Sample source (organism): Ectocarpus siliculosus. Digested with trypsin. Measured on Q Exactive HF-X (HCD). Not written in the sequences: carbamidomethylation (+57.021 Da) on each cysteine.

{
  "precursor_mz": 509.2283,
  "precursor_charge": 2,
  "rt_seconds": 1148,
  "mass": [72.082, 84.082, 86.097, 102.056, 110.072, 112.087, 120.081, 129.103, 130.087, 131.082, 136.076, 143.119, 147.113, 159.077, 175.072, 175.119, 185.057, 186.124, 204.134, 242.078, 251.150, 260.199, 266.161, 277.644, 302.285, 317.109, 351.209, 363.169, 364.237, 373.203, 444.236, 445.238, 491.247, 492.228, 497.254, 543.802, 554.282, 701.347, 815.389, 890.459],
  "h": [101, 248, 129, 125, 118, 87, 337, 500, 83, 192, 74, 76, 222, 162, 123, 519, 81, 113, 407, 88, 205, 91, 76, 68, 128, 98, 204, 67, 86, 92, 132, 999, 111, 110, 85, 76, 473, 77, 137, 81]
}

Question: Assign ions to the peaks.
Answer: y1 = 175.12, y5 = 497.25, y6 = 554.28, y6^2 = 277.64, y7 = 701.35, y9 = 815.39, b4 = 317.11, b2-H2O = 185.06, b3-H2O = 242.08, a2 = 175.07, imm. H = 110.07, imm. R-NH3 = 112.09, imm. F = 120.08

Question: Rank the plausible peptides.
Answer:
1) DSGGFGGGHAR	very strong, 99%

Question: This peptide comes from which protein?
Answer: Secondary thiamine-phosphate synthase enzyme (Esi_0301_0009, D8LKN8), residues 143 to 153.

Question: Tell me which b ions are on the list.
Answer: b4.

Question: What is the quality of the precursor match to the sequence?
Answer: The theoretical m/z is 509.2285, which gives an error of -0.4 ppm.

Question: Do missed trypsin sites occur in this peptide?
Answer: Missed sites: 0.